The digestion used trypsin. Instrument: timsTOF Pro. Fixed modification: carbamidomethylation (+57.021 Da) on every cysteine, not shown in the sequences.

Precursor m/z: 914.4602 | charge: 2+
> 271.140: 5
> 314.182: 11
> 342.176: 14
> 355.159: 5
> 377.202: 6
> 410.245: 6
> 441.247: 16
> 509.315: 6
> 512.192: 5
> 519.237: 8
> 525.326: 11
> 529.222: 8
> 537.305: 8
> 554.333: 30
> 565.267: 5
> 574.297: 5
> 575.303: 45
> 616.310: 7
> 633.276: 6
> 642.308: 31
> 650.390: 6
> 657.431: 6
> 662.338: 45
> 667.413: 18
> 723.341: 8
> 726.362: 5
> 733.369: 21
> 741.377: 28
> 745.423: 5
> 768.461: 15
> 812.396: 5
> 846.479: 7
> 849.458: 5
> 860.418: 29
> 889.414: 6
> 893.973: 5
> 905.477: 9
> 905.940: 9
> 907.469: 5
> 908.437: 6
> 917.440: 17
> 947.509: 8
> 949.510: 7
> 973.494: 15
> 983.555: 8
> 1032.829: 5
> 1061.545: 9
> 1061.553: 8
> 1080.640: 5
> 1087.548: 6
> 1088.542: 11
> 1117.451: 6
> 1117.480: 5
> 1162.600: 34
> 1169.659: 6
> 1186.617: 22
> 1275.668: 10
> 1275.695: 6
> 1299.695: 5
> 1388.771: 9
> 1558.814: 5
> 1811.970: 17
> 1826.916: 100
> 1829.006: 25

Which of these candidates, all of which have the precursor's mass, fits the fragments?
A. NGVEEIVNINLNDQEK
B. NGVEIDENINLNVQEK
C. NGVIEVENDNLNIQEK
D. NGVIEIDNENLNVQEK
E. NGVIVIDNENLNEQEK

Candidate A.

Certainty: 99%
Interpreted peaks:
271.140 → b3
512.192 → b5-NH3
519.237 → y4
529.222 → b5
633.276 → y5
642.308 → b6
741.377 → b7
860.418 → y7
905.940 → precursor-NH3(2+)
973.494 → y8
1087.548 → y9
1186.617 → y10
1299.695 → y11
Probably mixed in: GGQVVLLTNTLASPTTEK, charge 2, m/z 915.00; its peaks: b4 342.176, y3 377.202, b5 441.247, b6 554.333, y5 575.303, y6 662.338, b7 667.413, y7 733.369, b8 768.461, y9 947.509, b10 983.555, y10 1061.545, y11 1162.600